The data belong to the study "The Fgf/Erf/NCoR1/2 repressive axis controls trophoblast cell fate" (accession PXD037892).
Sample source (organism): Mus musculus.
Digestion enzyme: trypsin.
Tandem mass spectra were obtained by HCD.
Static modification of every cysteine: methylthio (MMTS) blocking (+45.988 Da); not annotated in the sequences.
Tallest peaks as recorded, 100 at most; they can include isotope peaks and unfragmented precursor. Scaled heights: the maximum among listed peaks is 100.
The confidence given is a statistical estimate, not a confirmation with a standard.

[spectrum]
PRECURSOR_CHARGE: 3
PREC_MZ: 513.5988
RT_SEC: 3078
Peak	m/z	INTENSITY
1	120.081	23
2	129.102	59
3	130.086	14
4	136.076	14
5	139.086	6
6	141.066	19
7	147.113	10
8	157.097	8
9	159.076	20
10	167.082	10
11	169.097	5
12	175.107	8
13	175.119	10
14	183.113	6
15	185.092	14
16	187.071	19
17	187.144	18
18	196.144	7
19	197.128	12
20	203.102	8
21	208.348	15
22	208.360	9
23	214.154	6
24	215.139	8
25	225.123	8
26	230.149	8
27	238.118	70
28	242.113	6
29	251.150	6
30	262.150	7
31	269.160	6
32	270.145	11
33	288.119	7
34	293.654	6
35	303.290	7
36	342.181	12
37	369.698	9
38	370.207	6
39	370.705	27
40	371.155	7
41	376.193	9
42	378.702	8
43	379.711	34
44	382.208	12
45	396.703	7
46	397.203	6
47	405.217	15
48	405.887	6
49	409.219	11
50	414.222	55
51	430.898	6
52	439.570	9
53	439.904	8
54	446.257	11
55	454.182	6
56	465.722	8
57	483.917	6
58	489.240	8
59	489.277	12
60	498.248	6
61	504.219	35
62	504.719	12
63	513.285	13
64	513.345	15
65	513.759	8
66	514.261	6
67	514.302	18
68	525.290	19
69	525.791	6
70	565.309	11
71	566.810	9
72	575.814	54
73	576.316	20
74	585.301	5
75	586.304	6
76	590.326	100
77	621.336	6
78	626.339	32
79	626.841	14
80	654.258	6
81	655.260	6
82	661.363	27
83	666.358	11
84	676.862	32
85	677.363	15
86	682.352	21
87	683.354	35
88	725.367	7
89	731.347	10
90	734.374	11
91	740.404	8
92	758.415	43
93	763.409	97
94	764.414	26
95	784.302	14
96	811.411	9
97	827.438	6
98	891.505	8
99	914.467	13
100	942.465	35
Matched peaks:
y1 +R	175.119
y2 +S	262.150
y3 +F	409.219
y5 +GV	565.309
y6 +T	666.358
y7 +P	763.409
y7 2+	382.208
y8 +K	891.505
y8 2+	446.257
y10 2+ +GT	525.290
y11 2+ +T	575.814
y12 2+ +T	626.339
y13 2+ +T	676.862
y14 2+ +D	734.374
b2 +AD	187.071
b3 +T	288.119
y11-H2O 2+	566.810
y14-H2O 2+	725.367
b4-H2O	371.155
a2	159.076
F immonium	120.081
y10 2+ 13C	525.791
y11 2+ 13C	576.316
y12 2+ 13C	626.841
y13 2+ 13C	677.363
y7 13C	764.414
Suggested sequence: ADTTTGTKPTGVFSR (99%)
Molecular formula: C65H107N19O24
Theoretical neutral mass: 1537.7736 Da
Neutral mass: 1537.775 Da